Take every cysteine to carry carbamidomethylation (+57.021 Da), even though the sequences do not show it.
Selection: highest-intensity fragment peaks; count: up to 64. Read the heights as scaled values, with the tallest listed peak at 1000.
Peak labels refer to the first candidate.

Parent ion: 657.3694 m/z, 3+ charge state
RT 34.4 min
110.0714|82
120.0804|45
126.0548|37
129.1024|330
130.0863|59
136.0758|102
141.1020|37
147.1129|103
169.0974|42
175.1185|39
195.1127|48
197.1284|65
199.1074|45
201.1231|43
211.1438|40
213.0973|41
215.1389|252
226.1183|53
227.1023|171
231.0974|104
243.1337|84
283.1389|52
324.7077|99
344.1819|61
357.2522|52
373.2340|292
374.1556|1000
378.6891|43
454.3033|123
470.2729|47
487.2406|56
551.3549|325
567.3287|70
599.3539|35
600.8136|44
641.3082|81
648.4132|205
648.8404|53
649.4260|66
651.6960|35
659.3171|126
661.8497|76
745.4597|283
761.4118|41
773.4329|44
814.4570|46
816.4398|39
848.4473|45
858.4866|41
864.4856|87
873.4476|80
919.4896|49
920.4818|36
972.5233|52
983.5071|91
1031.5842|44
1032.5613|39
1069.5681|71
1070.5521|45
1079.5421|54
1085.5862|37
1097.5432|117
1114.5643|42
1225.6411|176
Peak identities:
y1	147.1129
y3	357.2522
y4	454.3033
y5	551.3549
y6	648.4132
y6(2+)	324.7077
y7	745.4597
y7(2+)	373.2340
y15(2+)	864.4856
b2	243.1337
b5	659.3171
b6(2+)	378.6891
b9	1097.5432
b10	1225.6411
b11(2+)	661.8497
y1-H2O	129.1024
y1-NH3	130.0863
y11-NH3(2+)	599.3539
b5-H2O	641.3082
b9-H2O	1079.5421
a2	215.1389
precursor-NH3(3+)	651.6960
int PP	195.1127
int PI	211.1438
int PPFK	470.2729
int PPPFK	567.3287
Imm-F	120.0804
Ranked matches:
1. EIMERPPPFKPPPPPIK (prob. 0.99)
Modifications: none
Formula: C94H148N22O22S
Calculated monoisotopic mass: 1969.0859 Da
Precursor error: +0.2 ppm
Share of listed intensity explained: 52%
Bond coverage: 10 of 16
Order not fixed by the main ion series: E1-I2, M3-R5, P7-F9, P15-I16

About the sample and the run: Sample details: run type: standard. Precursor fragmentation: HCD. The sample consists of synthetic peptides.